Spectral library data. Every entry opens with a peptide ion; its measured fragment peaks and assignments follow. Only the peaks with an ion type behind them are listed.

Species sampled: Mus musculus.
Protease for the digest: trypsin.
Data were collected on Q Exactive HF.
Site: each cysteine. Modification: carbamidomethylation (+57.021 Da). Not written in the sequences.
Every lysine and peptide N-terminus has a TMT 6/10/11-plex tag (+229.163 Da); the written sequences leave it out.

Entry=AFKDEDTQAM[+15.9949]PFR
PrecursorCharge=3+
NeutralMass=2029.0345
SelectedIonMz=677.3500
m/z (Th) | Relative intensity | label
120.081 | 13 | immonium F
158.093 | 18 | y1-NH3
175.119 | 63 | y1
217.134 | 23 | internal PF-CO
230.170 | 100 | whole tag
245.128 | 16 | internal PF
273.213 | 29 | a1
301.207 | 34 | b1
305.161 | 18 | y2-NH3
402.214 | 53 | y3-NH3
419.240 | 32 | y3
420.282 | 14 | a2
448.276 | 18 | b2
460.785 | 67 | b4 2+
502.278 | 14 | y4-CH4SO
525.305 | 14 | b5 2+
573.317 | 15 | y5-CH4SO
582.819 | 95 | b6 2+
633.344 | 24 | b7 2+
656.020 | 56 | prec-CH4SO 3+
697.373 | 64 | b8 2+
732.890 | 40 | b9 2+
802.423 | 75 | y7-CH4SO
917.452 | 13 | y8-CH4SO
1046.493 | 34 | y9-CH4SO
1161.516 | 13 | y10-CH4SO
Confidence in the match: strong

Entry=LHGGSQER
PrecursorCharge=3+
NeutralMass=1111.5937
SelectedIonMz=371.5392
m/z (Th) | Relative intensity | label
101.071 | 4 | immonium Q
102.056 | 3 | immonium E
110.072 | 100 | immonium H
112.087 | 6 | immonium R-NH3
158.093 | 9 | y1-NH3
175.119 | 27 | y1
216.098 | 3 | internal SQ
230.170 | 47 | whole tag
240.660 | 21 | b2 2+
269.171 | 4 | b3 2+
287.135 | 3 | y2-NH3
304.162 | 3 | y2
315.260 | 23 | a1
343.254 | 38 | b1
385.682 | 3 | y7 2+
415.194 | 5 | y3-NH3
432.220 | 3 | y3
519.253 | 4 | y4
576.275 | 8 | y5
633.296 | 13 | y6
Confidence in the match: very strong